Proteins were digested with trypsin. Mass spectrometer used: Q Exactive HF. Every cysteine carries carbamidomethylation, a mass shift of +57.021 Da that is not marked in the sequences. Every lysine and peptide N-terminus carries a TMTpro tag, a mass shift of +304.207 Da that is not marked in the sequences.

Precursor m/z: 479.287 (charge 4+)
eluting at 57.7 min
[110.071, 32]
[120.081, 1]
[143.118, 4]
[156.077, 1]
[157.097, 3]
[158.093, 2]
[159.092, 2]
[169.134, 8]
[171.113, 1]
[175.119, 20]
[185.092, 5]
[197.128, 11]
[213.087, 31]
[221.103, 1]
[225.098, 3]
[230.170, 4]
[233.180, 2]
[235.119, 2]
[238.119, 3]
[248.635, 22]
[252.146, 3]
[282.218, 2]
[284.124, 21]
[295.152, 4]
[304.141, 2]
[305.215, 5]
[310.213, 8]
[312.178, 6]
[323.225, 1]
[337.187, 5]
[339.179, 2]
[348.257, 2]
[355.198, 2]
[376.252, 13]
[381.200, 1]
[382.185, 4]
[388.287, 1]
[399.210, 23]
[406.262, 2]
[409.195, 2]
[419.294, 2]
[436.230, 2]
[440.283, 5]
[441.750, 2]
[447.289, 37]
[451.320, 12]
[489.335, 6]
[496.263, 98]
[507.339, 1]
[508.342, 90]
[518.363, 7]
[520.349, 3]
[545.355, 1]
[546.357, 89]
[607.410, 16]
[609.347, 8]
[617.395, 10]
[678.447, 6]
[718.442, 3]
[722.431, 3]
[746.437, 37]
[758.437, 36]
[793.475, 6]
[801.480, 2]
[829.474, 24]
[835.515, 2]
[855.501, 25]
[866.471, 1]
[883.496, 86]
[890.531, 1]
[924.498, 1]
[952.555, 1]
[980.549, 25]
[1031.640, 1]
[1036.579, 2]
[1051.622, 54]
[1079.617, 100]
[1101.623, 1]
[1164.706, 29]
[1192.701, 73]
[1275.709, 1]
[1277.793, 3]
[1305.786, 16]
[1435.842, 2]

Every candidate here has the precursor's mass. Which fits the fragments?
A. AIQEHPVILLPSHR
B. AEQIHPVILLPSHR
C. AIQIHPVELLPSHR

A
Matched b and y ions: 18 for A, 16 for B and 12 for C.

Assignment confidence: 0.99
Fragment assignments:
1079.62,b7
496.26,y4
883.50,b5
1192.70,b8
1051.62,a7
746.44,b4
110.07,imm. H
1164.71,a8
980.55,b6
855.50,a5
399.21,y3
248.64,y4^2
175.12,y1
1305.79,b9
376.25,b1
197.13,PV internal
617.40,b3
310.21,PVI internal
609.35,y5
169.13,PV-CO internal
312.18,y2
793.48,b12-NH3^2
489.34,b2
185.09,PS internal
305.22,cleaved tag
382.19,y3-NH3
295.15,y2-NH3
1277.79,a9
225.10,SH internal
157.10,PS-CO internal
722.43,y6
718.44,a4
158.09,y1-NH3
235.12,HP internal
348.26,a1
835.52,y7
381.20,y3-H2O
952.56,a6
1031.64,y9
866.47,b5-NH3
Further peaks fit a co-eluting peptide: AAVPDAVGK (3+, m/z 479.30): b2 447.29, y1 451.32, y2 508.34, b3 546.36, y3 607.41, y4 678.45, b5 758.44, b6 829.47, y6 890.53